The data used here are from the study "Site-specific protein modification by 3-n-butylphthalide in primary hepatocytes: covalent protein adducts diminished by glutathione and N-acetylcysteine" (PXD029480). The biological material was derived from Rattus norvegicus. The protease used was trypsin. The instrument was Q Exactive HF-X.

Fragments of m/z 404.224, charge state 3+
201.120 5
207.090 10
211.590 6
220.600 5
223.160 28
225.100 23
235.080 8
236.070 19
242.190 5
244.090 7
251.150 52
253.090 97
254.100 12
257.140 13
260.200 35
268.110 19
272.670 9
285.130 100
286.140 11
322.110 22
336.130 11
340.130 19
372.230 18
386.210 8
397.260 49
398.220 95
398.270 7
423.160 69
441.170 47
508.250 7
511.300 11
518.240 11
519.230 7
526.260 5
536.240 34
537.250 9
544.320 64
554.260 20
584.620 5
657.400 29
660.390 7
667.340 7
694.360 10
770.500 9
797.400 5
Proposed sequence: DHSTLLFHLK (prob. 99%)
Chemical formula: C56H87N15O15; Calculated monoisotopic mass: 1209.6506 Da; Bond coverage: 7 of 9; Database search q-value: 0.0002; From protein: Asialoglycoprotein receptor 2 (Asgr2, P08290); Position in protein: 137-146; Protein's organism: Rattus norvegicus; Precursor neutral mass: 1209.650 Da
Fragment matches: a2 225.100; b2-18 235.080; y2-18 242.190; internal HL 251.150; b2 253.090; y2 260.200; y4^2 272.670; b3-18 322.110; b3 340.130; y3 397.260; parent-18^3 398.220; b4-18 423.160; b4 441.170; b5-18 536.240; y4 544.320; b5 554.260; y5 657.400; b6 667.340; y6 770.500